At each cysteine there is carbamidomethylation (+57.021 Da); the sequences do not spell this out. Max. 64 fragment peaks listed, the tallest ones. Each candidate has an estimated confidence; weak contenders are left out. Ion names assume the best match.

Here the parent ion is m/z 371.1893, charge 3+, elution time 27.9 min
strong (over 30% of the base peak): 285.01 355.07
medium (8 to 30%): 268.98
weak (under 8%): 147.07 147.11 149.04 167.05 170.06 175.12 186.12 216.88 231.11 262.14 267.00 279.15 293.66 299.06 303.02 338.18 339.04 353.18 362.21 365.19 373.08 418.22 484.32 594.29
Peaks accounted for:
* 147.11 = y1
* 262.14 = y2
* 418.22 = y7 2+
* 279.15 = y7 3+
* 365.19 = p-H2O 3+
Likeliest peptide: EFHLSHVDK
ID confidence: highly likely, 90%
Chemical formula: C50H74N14O15; Share of listed intensity explained: 3%; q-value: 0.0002; Protein: Palmitoyltransferase ZDHHC2 (zdhhc2, Q5BLG4); Position in protein: 81-89; Organism: Danio rerio; Precursor neutral mass: 1110.546 Da; Order not shown by the fragments: E1-F2, H3-V7

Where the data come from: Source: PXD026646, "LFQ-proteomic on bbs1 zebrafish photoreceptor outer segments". The biological material was derived from Danio rerio. Outer segments isolated from dissected retinae, sucrose gradient enrichment, iST kit digestion (trypsin), iRT spike-in; nanoLC C18 (M-Class) on Q Exactive HF-X, DDA top20 HCD, label-free quantification. Sample conditions: material: photoreceptor outer segments (retina); genotype: bbs1 knockout; time: adult, 5 months; extract: sucrose gradient enriched outer segments. Digestion was done with trypsin. Spectra were acquired by HCD fragmentation.